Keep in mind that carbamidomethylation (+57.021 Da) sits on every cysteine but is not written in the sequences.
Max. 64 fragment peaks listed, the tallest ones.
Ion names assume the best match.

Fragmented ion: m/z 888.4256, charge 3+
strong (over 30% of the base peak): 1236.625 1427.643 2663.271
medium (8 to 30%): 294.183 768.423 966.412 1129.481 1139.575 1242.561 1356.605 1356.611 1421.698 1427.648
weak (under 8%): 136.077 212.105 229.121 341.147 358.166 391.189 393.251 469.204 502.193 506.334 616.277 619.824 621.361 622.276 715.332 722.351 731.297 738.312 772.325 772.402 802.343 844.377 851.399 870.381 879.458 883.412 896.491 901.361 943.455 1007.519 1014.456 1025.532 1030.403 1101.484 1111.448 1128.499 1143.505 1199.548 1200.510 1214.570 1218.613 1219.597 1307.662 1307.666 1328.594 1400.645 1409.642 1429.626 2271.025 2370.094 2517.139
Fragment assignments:
y2	294.183
y3	393.251
y4	506.334
y5	621.361
y6	768.423
y7	896.491
y8	1025.532
y9	1139.575
y10	1236.625
y11	1307.662
y12	1421.698
b2	229.121
b3	358.166
b6	722.351
b7	851.399
b8	966.412
b9	1129.481
b10	1242.561
b11	1356.605
b12	1427.643
b19	2271.025
b20	2370.094
b21	2517.139
y7-NH3	879.458
y8-H2O	1007.519
y10-H2O	1218.613
y10-NH3	1219.597
b12-H2O	1409.642
a9	1101.484
a10	1214.570
precursor	2663.271
int(PN)	212.105
int(PNE)	341.147
int(PNEQ)	469.204
int(PNEQF)	616.277
int(PNEQFD)	731.297
imm. Y	136.077
Match: VEELNHEDYLNAPNEQFDIVFK
Certainty: confident, 99%
Elemental formula: C120H175N29O40
Calculated monoisotopic mass: 2662.2551 Da
Precursor mass error: -0.1 ppm
Intensity explained: 79%
Measured neutral mass: 2662.255 Da

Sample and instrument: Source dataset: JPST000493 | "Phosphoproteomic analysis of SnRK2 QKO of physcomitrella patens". Proteins were proteolysed with trypsin. Recorded on TripleTOF 5600.